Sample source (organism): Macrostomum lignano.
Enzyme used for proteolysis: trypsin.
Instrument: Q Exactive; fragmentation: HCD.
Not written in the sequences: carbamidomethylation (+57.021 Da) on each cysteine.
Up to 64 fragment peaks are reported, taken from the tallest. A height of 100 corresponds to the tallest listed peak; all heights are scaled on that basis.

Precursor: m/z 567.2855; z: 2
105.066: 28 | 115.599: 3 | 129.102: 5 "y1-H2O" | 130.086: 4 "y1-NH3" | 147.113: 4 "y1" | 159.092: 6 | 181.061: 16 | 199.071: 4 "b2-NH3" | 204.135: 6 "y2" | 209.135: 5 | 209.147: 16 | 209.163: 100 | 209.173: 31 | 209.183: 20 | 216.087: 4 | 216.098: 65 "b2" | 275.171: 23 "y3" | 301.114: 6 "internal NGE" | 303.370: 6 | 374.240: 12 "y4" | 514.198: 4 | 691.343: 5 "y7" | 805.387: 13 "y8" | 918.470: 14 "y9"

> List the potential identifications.
SQINGEMVAGK
Assignment confidence: secure

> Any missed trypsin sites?
Missed sites: 0.

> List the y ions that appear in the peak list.
y1, y2, y3, y4, y7, y8 and y9.

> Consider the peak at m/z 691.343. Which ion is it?
It is y7 at m/z 691.343: the last 7 residues (GEMVAGK), charge 1+.